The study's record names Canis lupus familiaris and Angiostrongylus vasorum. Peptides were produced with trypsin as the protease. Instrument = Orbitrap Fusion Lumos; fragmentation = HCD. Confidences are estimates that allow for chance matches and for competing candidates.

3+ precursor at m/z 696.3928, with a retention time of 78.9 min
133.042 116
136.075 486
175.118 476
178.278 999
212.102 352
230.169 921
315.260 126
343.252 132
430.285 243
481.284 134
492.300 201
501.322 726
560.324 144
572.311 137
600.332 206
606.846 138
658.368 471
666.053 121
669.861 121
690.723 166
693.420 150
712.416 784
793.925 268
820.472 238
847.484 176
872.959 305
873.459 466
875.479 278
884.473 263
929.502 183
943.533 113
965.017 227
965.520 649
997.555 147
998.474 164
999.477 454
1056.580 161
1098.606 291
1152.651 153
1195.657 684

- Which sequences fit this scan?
  [TMT6plex]-LSAPNYPTISRPLIC[Carbamidomethyl]R (secure, 99%)

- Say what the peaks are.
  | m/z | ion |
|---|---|
| 175.12 | y1 |
| 658.37 | y5 |
| 606.85 | y10++ |
| 793.93 | y13++ |
| 872.96 | y15++ |
| 343.25 | b1 |
| 430.29 | b2 |
| 501.32 | b3 |
| 712.42 | b5 |
| 875.48 | b6 |
| 820.47 | b13++ |
| 884.47 | y7-NH3 |
| 997.56 | y8-NH3 |
| 1098.61 | y9-NH3 |
| 1195.66 | y10-NH3 |
| 315.26 | a1 |
| 847.48 | a6 |
| 212.10 | internal PN |
| 133.04 | immonium C(cam) |
| 136.08 | immonium Y |
| 230.17 | intact tag |
| 873.46 | y15++ 13C |

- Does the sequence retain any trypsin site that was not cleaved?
  It has none.

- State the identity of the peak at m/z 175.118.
  At m/z 175.118: y1, corresponding to the last residue (R), charge 1+.